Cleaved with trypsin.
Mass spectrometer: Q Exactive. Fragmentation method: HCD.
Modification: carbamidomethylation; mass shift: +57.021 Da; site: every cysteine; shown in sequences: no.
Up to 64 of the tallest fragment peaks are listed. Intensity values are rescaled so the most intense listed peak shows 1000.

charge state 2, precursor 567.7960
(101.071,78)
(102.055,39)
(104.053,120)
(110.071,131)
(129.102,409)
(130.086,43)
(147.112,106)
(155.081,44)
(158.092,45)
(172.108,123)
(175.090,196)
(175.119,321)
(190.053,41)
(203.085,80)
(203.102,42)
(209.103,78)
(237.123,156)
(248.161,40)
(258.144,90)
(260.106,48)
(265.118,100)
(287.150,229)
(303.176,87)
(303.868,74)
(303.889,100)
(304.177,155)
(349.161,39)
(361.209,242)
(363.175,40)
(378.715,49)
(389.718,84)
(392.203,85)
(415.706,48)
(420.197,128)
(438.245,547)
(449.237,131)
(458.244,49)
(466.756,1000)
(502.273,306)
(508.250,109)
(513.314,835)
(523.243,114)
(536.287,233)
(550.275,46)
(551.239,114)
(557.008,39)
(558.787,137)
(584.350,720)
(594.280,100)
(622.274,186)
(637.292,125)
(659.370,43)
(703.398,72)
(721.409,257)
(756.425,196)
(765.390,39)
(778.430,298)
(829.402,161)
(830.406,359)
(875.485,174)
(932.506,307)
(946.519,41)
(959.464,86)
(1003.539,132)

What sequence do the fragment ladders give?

The uncharged mass of the precursor at m/z 567.7960 (2+) is 1133.577 Da.

y fragments, read from the C-terminus, starting with one water and one proton (19.018):
y1 175.119: +156.101 = R
y2 303.176: +128.057 = Q
y4 513.314: +210.138 = a gap consistent with L/I + P
y5 584.350: +71.036 = A
y6 721.409: +137.059 = H
y7 778.430: +57.021 = G
y8 875.485: +97.055 = P
y9 932.506: +57.021 = G
y10 1003.539: +71.033 = A
Delta (MH+ - last y): 131.05 = M

Stepping through the b ions from the N-terminus, beginning from a proton (1.007):
b2 203.085: +202.078 = a gap consistent with A + M, or D + S, or T + T
b3 260.106: +57.021 = G
b(n) 551.239: +291.133 = a gap consistent with Q + Y
b(n) 622.274: +71.035 = A

The steps fix MAGPGHA(210.138 Da)QR, where a mass stands for residues that they leave open.

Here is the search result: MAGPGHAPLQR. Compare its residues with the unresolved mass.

Gap 210.138 -> PL (210.137)
Peptide mass: 1133.576 Da (calculated).

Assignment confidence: 99%
Peaks accounted for: 175.119 y1 +R, 303.176 y2 +Q, 513.314 y4 +PL, 584.350 y5 +A, 721.409 y6 +H, 361.209 y6^2, 778.430 y7 +G, 389.718 y7^2, 875.485 y8 +P, 438.245 y8^2, 932.506 y9 +G, 466.756 y9^2, 1003.539 y10 +A, 502.273 y10^2, 203.085 b2 +MA, 260.106 b3 +G, 551.239 b6 +PGH, 622.274 b7 +A, 158.092 y1-NH3, 458.244 y9-NH3^2, 175.090 a2, 523.243 a6, 594.280 a7, 558.787 precursor-H2O^2, 155.081 int GP, 209.103 int HA, 349.161 int GPGH, 363.175 int PGHA, 101.071 immonium Q, 104.053 immonium M, 110.071 immonium H